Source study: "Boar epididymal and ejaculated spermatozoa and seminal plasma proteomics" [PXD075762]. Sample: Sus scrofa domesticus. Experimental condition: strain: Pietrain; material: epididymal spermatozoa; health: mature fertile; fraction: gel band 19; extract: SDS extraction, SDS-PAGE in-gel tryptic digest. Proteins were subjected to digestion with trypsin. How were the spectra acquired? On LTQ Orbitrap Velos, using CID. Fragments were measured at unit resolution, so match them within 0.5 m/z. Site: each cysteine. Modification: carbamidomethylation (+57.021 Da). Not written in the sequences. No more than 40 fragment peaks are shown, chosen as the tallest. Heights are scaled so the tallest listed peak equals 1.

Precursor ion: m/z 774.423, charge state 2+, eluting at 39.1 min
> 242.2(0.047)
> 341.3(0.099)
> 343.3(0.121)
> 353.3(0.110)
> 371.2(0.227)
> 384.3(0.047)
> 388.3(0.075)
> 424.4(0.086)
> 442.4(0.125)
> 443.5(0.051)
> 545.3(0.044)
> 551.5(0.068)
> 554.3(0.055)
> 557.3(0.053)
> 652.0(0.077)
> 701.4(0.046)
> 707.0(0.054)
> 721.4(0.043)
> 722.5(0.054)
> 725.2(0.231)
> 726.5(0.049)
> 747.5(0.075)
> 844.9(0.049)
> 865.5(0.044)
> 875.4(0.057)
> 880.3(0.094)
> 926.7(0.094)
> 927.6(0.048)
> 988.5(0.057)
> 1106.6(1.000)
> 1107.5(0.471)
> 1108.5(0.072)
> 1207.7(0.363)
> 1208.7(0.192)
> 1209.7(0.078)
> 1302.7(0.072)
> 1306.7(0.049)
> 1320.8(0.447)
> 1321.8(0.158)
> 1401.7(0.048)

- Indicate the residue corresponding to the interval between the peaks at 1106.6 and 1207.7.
  Between the peaks lies a gap of 101.1, matching threonine (T), for which the residue mass is 101.0.

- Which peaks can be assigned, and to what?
  y3 +LQK: 388.3
y4 +Y: 551.5
y7 +EEA: 880.3
y9 +PE: 1106.6
y10 +T: 1207.7
y11 +L: 1320.8
y12++ +K: 725.2
b3 +VKL: 341.3
b4 +T: 442.4
b8: 926.7
b12: 1401.7
b12++: 701.4
y3-NH3: 371.2
y11-H2O: 1302.7
y11-H2O++: 652.0
b4-H2O: 424.4
b4 M+1: 443.5
b8 M+1: 927.6
y9 M+1: 1107.5
y10 M+1: 1208.7
y11 M+1: 1321.8

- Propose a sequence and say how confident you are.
  VKLTPEEEAYLQK 0.99

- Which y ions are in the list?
  y3, y4, y7, y9, y10, y11 and y12.